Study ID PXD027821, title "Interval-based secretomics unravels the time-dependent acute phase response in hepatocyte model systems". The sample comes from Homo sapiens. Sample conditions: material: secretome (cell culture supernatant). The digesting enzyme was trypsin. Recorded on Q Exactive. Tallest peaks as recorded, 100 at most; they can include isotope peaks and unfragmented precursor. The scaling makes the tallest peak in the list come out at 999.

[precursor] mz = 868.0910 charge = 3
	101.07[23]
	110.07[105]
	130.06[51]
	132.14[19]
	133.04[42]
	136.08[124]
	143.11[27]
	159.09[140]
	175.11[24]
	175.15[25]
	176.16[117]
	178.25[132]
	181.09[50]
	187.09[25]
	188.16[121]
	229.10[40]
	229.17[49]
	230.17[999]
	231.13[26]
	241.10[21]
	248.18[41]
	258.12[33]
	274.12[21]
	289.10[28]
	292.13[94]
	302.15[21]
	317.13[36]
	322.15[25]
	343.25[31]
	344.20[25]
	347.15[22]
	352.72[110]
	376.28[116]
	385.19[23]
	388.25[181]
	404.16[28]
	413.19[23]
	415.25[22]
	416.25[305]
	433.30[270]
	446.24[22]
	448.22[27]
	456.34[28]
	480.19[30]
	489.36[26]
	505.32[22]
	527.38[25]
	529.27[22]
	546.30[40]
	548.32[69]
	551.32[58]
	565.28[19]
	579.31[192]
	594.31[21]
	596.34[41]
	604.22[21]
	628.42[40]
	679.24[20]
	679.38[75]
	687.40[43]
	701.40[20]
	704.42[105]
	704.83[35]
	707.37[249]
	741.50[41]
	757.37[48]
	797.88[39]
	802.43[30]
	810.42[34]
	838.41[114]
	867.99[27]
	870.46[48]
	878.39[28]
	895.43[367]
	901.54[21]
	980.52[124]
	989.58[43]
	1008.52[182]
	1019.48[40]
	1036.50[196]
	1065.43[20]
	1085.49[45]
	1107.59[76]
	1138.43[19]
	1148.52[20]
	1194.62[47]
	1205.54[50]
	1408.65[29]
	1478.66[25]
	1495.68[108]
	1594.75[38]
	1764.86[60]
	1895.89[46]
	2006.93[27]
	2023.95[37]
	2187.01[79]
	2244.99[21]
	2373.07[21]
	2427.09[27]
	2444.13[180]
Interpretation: (+229.16)-WYQMGIVSWGEGC(+57.02)DRDGK(+229.16)
Assignment confidence: almost certain
Other possibilities: none found
Mods: a TMT 6/10/11-plex tag on the N-terminus, carbamidomethylation on C13 and a TMT 6/10/11-plex tag on K18
Matched intensity: 71%
Bond coverage: 13 of 17
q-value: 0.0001
Order taken from the database: W9-E11, G12-D14
Labelled peaks: whole tag = 230.17, b5 = 895.43, b1 = 416.25, y2 = 433.30, b3 = 707.37, y7 = 1036.50, b2 = 579.31, b6 = 1008.52, a1 = 388.25, imm(W) = 159.09, a6 = 980.52, imm(Y) = 136.08, y1 = 376.28, b4 = 838.41, y4 2+ = 352.72, y11 = 1495.68, y4 = 704.42, internal YQ = 292.13, y17 = 2187.01, b7 = 1107.59, a3 = 679.38, y3 = 548.32, y14 = 1764.86, a2 = 551.32, y9-NH3 = 1205.54, b8 = 1194.62, y15 = 1895.89, b16 2+ = 1085.49, y4-NH3 = 687.40, y7-NH3 = 1019.48, y12 2+ = 797.88, y12 = 1594.75, y16 = 2023.95, internal QMG = 317.13, y10 2+ = 704.83, a4 = 810.42, internal YQMG = 480.19, y5-NH3 = 802.43, y10 = 1408.65, y16-NH3 = 2006.93, y11-NH3 = 1478.66, y4-NH3 2+ = 344.20, internal SW = 274.12, internal MGI = 302.15, y8-NH3 = 1148.52